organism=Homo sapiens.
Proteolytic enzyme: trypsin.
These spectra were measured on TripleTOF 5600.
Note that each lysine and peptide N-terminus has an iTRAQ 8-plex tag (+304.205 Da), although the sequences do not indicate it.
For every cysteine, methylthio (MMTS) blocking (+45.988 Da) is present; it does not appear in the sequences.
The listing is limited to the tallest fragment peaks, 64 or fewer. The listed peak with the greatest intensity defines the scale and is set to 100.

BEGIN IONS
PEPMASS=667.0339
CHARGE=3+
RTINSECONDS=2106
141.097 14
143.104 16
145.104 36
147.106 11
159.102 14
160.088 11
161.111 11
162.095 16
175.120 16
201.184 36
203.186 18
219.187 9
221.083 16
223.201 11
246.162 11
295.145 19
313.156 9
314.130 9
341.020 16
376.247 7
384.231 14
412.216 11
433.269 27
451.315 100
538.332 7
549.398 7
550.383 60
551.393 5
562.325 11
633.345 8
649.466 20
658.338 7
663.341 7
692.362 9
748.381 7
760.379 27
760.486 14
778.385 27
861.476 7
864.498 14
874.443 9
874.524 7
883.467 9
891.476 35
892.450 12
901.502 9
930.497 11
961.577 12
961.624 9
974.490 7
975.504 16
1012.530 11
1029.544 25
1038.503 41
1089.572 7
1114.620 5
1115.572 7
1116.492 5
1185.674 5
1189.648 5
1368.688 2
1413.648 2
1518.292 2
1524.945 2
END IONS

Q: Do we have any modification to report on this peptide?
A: The answer is yes: oxidation on M6.

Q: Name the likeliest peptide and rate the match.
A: QEESLM[+15.9949]PSQVVK (99%)

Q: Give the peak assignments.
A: 451.315 [y1]; 550.383 [y2]; 1038.503 [b6]; 891.476 [b5]; 778.385 [b4]; 433.269 [b1]; 760.379 [b4-H2O]; 760.486 [y4-NH3]; 412.216 [int(PSQV)]; 874.443 [b5-NH3]

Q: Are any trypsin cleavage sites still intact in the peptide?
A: There are none.

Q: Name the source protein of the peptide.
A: EH domain-containing protein 1 (EHD1, Q9H4M9), residues 399 to 410.

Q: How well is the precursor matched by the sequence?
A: The deviation from the calculated m/z of 667.0378 is -5.9 ppm.